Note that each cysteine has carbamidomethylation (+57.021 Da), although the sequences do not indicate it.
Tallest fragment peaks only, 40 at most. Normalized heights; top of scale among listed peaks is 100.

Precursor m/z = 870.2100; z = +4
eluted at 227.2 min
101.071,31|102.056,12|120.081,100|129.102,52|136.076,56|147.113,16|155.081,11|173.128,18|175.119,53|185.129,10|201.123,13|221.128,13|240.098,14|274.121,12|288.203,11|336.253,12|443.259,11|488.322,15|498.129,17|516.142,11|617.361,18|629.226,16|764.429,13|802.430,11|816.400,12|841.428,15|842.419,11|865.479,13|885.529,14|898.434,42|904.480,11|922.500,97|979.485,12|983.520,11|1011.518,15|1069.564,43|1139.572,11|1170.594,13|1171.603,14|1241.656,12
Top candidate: QREELGQGLQGVEQKVQSLQATFGTFESILR picked at isotope +1 [very likely, 90%]
Matched intensity: 66%; Protein match: Cytoskeleton-associated protein 4 (CKAP4, Q07065); Location: 147-177; Organism: Homo sapiens; Stretches of unproven order: Q1-Q7, G11-Q20, S28-I29
Peak annotations: {"a1": 101.071, "immonium E": 102.056, "immonium F": 120.081, "internal SL-CO": 173.128, "y1": 175.119, "internal SL": 201.123, "y2": 288.203, "internal KVQS": 443.259, "y4": 488.322, "y5": 617.361, "y6": 764.429, "b7": 841.428, "y7": 865.479, "b8": 898.434, "y8-H2O": 904.480, "y8": 922.500, "a9": 983.520, "b9": 1011.518, "y9": 1069.564, "b10": 1139.572, "y10": 1170.594, "y10 M+1": 1171.603, "y11": 1241.656}

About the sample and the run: Derived from Homo sapiens. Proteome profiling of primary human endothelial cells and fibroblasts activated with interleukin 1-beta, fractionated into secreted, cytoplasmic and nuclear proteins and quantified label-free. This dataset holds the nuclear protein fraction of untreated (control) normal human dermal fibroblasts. Sample conditions: material: primary fibroblasts; treatment: untreated control; extract: nuclear protein fraction; method: LC-MS/MS Q Exactive, data-dependent, label-free. The sample was digested using trypsin. The fragments were produced by HCD.